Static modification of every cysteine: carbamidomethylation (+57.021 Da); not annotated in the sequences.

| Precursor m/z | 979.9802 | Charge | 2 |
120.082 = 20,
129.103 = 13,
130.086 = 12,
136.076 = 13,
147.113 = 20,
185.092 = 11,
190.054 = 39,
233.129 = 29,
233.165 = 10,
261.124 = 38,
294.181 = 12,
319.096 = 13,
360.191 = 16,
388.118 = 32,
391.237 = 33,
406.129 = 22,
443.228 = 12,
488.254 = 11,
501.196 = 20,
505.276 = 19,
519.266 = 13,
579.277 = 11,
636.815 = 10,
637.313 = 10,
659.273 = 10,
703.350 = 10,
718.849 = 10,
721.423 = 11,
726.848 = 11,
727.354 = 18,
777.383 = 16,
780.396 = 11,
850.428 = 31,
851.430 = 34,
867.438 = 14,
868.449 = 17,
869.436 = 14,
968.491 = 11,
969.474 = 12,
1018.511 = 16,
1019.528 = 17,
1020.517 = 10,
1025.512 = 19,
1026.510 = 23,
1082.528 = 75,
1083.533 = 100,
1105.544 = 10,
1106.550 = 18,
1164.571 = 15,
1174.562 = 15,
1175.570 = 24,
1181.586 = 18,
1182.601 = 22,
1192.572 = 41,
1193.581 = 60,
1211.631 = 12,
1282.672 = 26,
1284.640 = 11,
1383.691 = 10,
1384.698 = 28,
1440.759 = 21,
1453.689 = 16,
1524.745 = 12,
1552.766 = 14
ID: [+42.0106]-M[+15.9949]ESLSAANTQFSLNLFK, almost certain, 99%
Elemental formula: C86H135N21O29S; Monoisotopic mass: 1957.9455 Da; Precursor error: +0.2 ppm; Intensity explained: 22%; Cleavages seen: 9 of 16; Neutral mass: 1957.946 Da; Order taken from the database: S5-A6, N8-F11, S12-L15
Peak assignments: y1 +K (147.113); y2 +F (294.181); y6 (721.423); y10 (1211.631); y11 +A (1282.672); y13 +SA (1440.759); b1 +[+42.0106]-M[+15.9949] (190.054); b2 +E (319.096); b3 +S (406.129); y1-H2O (129.103); y1-NH3 (130.086); b3-H2O (388.118); b4-H2O (501.196); b6-H2O (659.273); imm. F (120.082)
Probable co-eluting peptide: NTFRPSFPASSPYVTTVGGTSFQNPFK, charge 3, m/z 978.82; its peaks: y3 (391.237); y4 (505.276); b4 (519.266); b6 (703.350); y7 (867.438); b9 (1018.511); y9 (1025.512); y10 (1082.528); b10 (1105.544); b11 (1192.572); y13 (1383.691)

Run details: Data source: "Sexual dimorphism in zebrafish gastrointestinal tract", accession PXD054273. The sample originates from Danio rerio. Recorded for this sample: material: gastrointestinal tract. Digestion of the proteins employed trypsin. Mass spectrometer Q Exactive HF, fragmentation HCD.